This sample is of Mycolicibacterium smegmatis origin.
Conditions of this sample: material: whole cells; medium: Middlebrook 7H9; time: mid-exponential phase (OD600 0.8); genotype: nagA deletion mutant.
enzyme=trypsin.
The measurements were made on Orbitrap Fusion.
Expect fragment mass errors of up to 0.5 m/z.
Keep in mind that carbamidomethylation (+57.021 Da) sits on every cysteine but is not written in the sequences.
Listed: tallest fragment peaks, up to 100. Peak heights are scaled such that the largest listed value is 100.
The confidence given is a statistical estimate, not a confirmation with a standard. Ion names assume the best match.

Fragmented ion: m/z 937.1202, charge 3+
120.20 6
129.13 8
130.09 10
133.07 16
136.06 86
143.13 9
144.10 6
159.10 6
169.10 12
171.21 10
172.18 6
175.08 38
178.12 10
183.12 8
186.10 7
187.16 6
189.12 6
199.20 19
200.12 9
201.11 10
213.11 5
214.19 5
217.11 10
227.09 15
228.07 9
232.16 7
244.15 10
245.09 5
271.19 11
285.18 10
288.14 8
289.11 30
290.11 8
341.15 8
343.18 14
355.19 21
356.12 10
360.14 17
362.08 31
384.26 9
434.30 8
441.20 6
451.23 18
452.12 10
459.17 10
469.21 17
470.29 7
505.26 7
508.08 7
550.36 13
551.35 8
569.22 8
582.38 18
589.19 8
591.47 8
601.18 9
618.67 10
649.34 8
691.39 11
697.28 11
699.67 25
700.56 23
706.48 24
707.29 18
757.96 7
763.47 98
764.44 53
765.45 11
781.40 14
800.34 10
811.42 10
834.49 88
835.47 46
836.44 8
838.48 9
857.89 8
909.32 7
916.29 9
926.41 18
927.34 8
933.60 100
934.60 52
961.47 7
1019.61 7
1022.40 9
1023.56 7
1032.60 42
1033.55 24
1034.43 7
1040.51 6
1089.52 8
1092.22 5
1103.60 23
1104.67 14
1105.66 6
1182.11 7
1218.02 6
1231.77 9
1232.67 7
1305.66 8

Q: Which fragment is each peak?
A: 136.06: Y immonium | 175.08: y1 | 189.12: a2 | 217.11: b2 | 271.19: y2-NH3 | 288.14: y2 | 362.08: b3-H2O | 451.23: y3 | 459.17: b4-H2O | 550.36: y4 | 649.34: y5 | 706.48: y6 | 763.47: y7 | 764.44: y7 isotope | 834.49: y8 | 835.47: y8 isotope | 933.60: y9 | 934.60: y9 isotope | 961.47: b8 | 1032.60: y10 | 1033.55: y10 isotope | 1103.60: y11 | 1104.67: y11 isotope | 1231.77: y12 | 1232.67: y12 isotope | 1305.66: b11

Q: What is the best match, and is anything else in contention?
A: DTYPEQNLDNDLCQAVVAGGVVYLR
Confidence: 0.99

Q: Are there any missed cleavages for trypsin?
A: Missed cleavages: none.

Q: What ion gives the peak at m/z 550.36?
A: It is y4 at m/z 550.36: the last 4 residues (VYLR), charge 1+.